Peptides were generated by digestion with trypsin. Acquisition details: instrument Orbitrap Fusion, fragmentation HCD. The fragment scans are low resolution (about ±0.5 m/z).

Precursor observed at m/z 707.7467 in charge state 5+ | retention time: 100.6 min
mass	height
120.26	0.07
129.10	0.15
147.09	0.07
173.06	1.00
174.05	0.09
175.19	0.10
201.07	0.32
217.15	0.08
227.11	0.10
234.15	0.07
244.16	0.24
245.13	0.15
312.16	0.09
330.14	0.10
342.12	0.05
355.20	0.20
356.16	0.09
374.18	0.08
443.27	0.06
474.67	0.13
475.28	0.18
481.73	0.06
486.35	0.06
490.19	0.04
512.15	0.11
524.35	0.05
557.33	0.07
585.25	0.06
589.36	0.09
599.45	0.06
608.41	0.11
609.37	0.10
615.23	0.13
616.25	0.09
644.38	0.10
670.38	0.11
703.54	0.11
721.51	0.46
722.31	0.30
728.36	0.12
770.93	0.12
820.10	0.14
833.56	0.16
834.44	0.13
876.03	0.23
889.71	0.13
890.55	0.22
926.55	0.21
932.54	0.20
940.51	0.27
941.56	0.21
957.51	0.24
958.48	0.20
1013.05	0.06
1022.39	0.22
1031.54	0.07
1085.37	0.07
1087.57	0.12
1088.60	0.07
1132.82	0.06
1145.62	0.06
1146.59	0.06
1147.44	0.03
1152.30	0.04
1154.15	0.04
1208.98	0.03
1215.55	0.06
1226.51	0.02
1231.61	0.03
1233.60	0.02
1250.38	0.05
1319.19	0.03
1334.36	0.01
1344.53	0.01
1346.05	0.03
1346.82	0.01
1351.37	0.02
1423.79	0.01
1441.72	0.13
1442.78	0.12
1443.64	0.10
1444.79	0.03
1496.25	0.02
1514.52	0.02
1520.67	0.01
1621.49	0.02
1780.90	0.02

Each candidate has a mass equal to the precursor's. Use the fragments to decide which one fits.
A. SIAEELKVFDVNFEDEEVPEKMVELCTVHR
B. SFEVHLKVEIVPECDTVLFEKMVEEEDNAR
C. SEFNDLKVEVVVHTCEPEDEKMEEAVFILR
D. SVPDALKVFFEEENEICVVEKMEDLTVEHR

The answer is A, SIAEELKVFDVNFEDEEVPEKMVELCTVHR. The b and y ions that match come to 23 for A, 7 for B, 8 for C and 8 for D.

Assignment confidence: firm
Fragment annotation:
mz,ion
120.26,Imm-F
173.06,a2
175.19,y1
201.07,b2
244.16,a3
312.16,y2
512.15,y4 or b5-18
608.41,y10(2+)
615.23,y5
721.51,y12(2+)
728.36,y6
770.93,y13(2+)
957.51,y16(2+)
1013.05,y17-18(2+)
1022.39,y17(2+)
1087.57,y9
1088.60,y9 M+1
1215.55,y10
1231.61,b11
1441.72,y12
1442.78,y12 M+1